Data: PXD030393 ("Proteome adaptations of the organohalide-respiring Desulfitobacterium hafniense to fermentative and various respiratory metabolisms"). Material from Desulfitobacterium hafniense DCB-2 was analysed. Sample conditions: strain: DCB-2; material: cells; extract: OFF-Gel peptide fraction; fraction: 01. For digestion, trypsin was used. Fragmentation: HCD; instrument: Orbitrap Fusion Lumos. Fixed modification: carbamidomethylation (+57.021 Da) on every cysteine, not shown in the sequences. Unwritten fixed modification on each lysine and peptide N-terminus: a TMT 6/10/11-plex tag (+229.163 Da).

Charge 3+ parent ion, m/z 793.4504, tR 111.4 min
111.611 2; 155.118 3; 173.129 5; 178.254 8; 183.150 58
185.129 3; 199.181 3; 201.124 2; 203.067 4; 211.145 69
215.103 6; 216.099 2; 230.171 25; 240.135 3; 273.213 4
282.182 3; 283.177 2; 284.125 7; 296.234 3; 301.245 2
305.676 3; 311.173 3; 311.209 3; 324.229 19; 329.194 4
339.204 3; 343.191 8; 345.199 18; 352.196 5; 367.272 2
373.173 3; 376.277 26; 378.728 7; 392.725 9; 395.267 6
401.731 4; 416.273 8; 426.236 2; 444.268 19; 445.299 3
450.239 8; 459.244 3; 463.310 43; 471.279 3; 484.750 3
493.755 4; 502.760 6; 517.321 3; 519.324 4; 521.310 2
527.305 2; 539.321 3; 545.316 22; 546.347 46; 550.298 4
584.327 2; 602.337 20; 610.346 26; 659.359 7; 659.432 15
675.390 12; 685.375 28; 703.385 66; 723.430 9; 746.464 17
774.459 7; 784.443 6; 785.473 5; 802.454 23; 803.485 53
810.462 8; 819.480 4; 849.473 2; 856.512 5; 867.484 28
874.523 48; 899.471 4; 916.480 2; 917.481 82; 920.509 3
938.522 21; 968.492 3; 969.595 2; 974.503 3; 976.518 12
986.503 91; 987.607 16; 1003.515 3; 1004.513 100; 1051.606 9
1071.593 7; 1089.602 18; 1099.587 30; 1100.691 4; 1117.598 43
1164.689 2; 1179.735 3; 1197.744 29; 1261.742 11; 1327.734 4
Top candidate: DVTGTVDSIPLIAGSIM[Oxidation]SK (secure)
Modified residues: oxidation on M17; Molecular formula: C98[13C]8H182N22[15N]2O34S; Mass error: +4.8 ppm; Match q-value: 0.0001; Protein: Pyrimidine-nucleoside phosphorylase (Dhaf_3447, B8FPN3); Protein positions: 169-187; Neutral mass: 2377.329 Da; Stretches of unproven order: none
Peak identities: b8 = 1004.513, b8-H2O = 986.503, b7 = 917.481, IP internal = 211.145, b5 = 703.385, IP-CO internal = 183.150, y6-CH4SO = 803.485, y7-CH4SO = 874.523, y3-CH4SO = 546.347, b9 = 1117.598, y2 = 463.310, b9-H2O = 1099.587, y10-CH4SO = 1197.744, y6 = 867.484, b5-H2O = 685.375, y3 = 610.346, y1 = 376.277, whole tag = 230.171, b6 = 802.454, b3 = 545.316, y7 = 938.522, b4 = 602.337, b2 = 444.268, IPL internal = 324.229, a9 = 1089.602, b1 = 345.199, y5-CH4SO = 746.464, y8-CH4SO = 987.607, y4-CH4SO = 659.432, a5 = 675.390, a8 = 976.518, y10 = 1261.742, y4 = 723.430, y8 = 1051.606, a2 = 416.273, y5 = 810.462, a6 = 774.459, PLIA internal = 395.267, VD internal = 215.103, b6-H2O = 784.443, VT-CO internal = 173.129, y9-CH4SO = 1100.691, b7-H2O = 899.471, b11 = 1327.734, DS internal = 203.067, y2-H2O = 445.299, IA internal = 185.129, y3^2+ = 305.676, a3 = 517.321, PLIAGS internal = 539.321, y7-H2O = 920.509, GTVD internal = 373.173, y6-H2O = 849.473, b3-H2O = 527.305, y9 = 1164.689, VT internal = 201.124, b4-H2O = 584.327, AGS internal = 216.099